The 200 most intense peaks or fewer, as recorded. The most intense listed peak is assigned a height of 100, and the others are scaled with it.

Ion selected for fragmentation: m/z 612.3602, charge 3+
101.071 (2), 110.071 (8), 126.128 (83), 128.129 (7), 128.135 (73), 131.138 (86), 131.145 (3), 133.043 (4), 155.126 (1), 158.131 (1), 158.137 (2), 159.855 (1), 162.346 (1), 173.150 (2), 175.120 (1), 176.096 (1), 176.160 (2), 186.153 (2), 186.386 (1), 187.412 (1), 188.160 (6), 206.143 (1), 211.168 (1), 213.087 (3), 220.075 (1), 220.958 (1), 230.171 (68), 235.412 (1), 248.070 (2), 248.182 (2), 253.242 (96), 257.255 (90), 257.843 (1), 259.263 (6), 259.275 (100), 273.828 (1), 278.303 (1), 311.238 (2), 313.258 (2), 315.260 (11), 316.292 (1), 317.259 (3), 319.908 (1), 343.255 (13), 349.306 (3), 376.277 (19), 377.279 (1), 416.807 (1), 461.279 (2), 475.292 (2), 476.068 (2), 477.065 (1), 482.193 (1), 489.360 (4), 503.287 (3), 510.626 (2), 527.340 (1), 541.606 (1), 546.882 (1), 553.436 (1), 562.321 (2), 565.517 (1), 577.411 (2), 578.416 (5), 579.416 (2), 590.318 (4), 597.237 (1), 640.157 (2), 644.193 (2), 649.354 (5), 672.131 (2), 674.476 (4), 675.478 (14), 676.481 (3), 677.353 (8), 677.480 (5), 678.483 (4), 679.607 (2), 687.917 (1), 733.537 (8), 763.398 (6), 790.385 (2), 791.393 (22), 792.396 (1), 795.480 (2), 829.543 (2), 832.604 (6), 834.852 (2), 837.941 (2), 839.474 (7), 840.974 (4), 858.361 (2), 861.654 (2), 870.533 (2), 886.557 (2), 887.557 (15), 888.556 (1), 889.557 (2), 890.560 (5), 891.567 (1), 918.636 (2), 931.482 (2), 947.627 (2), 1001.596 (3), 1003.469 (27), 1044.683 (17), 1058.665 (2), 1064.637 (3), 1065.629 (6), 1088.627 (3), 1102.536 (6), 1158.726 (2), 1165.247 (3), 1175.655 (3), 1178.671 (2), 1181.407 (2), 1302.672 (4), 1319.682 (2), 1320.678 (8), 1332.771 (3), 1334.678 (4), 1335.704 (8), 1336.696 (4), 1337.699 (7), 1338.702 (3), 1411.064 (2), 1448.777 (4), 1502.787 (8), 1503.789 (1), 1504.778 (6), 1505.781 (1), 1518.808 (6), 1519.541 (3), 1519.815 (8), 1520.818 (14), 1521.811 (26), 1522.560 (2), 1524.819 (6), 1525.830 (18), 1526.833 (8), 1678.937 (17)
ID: (+229.16)-IC(+57.02)SSNPDVK(+229.16)K(+229.16), confident, 99%
Mods: a TMT 6/10/11-plex tag on the N-terminus, carbamidomethylation on C2, a TMT 6/10/11-plex tag on K9 and a TMT 6/10/11-plex tag on K10 | Molecular formula: C71[13C]12H142N17[15N]3O23S | Theoretical neutral mass: 1834.0591 Da | Precursor error: -0.2 ppm | Explained intensity: 42% | Bonds covered: 9 of 9 | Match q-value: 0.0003 | Protein's organism: Mytilus galloprovincialis | Precursor neutral mass: 1834.059 Da | Stretches of unproven order: none
Marked peaks: 376.28 y1; 733.54 y2; 832.60 y3; 416.81 y3++; 947.63 y4; 1044.68 y5; 1158.73 y6; 1332.77 y8; 343.26 b1; 503.29 b2; 590.32 b3; 677.35 b4; 791.39 b5; 1003.47 b7; 1102.54 b8; 315.26 a1; 475.29 a2; 562.32 a3; 649.35 a4; 763.40 a5; 133.04 Imm-C(cam); 230.17 intact tag; 126.13 reporter ion; 128.13 reporter ion; 128.14 reporter ion; 131.14 reporter ion; 131.15 reporter ion; 377.28 y1 M+1; 792.40 b5 M+1

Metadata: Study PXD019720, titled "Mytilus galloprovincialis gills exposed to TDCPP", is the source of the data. Source organism: Mytilus galloprovincialis. Experimental condition: run type: fraction series; material: gills; mixed conditions: control, solvent control (acetone) and TDCPP 10 µg/L at 7 and 28 days; extract: high pH reversed-phase peptide fraction; fraction: fraction 6. The protease used was trypsin. Measurements were performed with LTQ Orbitrap Elite as the instrument.